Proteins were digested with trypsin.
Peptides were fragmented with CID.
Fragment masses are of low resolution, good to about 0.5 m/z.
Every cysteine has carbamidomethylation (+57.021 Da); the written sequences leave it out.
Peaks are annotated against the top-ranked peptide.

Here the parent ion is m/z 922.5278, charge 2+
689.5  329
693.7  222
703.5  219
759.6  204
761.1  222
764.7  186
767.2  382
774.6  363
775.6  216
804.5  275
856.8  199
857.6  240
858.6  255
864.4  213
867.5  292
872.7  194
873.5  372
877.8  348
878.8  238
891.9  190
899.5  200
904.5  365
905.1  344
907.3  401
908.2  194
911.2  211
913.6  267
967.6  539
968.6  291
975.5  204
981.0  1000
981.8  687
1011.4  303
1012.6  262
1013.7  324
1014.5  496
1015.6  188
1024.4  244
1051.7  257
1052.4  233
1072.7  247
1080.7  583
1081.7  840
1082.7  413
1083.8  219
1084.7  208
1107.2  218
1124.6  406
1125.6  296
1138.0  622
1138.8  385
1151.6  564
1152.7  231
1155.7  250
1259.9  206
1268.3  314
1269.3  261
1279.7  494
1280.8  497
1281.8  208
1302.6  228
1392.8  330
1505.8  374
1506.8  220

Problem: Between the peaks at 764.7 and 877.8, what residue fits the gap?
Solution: With a residue mass of 113.1, leucine or isoleucine (L/I) matches the gap of 113.1.

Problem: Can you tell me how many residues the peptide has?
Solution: The peptide has 16 residues.

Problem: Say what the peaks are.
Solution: y6 at 689.5, y7 at 804.5, y8 at 967.6, y9 at 1080.7, y10 at 1151.6, y11 at 1279.7, y12 at 1392.8, y13 at 1505.8, y15^2 at 858.6, b7 at 764.7, b8 at 877.8, b10 at 1155.7, precursor-H2O^2 at 913.6, b8 13C at 878.8, y8 13C at 968.6, y10 13C at 1152.7, y11 13C at 1280.8, y13 13C at 1506.8

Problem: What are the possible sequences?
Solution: KPILLQALYDCLAGLR [0.99]

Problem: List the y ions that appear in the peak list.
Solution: y6, y7, y8, y9, y10, y11, y12, y13 and y15.

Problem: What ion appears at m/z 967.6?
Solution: Peak m/z 967.6 -> y8: the last 8 residues (YDCLAGLR), charge 1+.

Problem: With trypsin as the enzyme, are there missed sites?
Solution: It has none.